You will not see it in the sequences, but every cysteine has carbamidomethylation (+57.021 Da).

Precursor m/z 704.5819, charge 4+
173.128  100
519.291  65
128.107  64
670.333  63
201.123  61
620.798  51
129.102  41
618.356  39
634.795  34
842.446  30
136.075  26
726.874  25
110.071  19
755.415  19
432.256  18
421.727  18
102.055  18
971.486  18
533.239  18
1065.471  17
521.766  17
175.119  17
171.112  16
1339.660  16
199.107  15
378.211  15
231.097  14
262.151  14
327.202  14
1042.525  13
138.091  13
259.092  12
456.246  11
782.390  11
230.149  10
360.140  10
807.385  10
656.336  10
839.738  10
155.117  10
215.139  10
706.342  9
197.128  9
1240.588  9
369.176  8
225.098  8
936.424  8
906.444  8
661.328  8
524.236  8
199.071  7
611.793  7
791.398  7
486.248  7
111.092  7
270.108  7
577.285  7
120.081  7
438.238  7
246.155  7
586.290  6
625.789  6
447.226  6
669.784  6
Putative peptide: VTPTKESYTEEIVS[Phospho]EAESHVSGISR
Est. probability: 99%
Other candidates: -
Modified residues: phosphorylation on S14 | Molecular formula: C116H188N31O48P | Mass error: +0.9 ppm | Cleavages seen: 12 of 24
Assignments: a2 = 173.13 | y5 = 519.29 | y13-H3PO4++ = 670.33 | b2 = 201.12 | y12-H3PO4++ = 620.80 | y6 = 618.36 | y8 = 842.45 | Imm-Y = 136.08 | y14-H3PO4++ = 726.87 | Imm-H = 110.07 | y7 = 755.42 | y4 = 432.26 | y8++ = 421.73 | Imm-E = 102.06 | y9 = 971.49 | y10++ = 521.77 | y1 = 175.12 | int. GI = 171.11 | y13-H3PO4 = 1339.66 | int. TP = 199.11 | y7++ = 378.21 | int. TE = 231.10 | y2 = 262.15 | int. PTK = 327.20 | y10 = 1042.53 | int. EE = 259.09 | int. PTKE = 456.25 | int. TK = 230.15 | int. TEE = 360.14 | int. PTKESY = 706.34 | y12-H3PO4 = 1240.59 | int. SH = 225.10 | y15-H3PO4++ = 791.40 | y9++ = 486.25 | y11-H2O++ = 577.29 | y11++ = 586.29 | y12++ = 669.78

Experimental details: This one is from Homo sapiens. Cleavage enzyme: trypsin. Acquisition: HCD on Q Exactive Plus.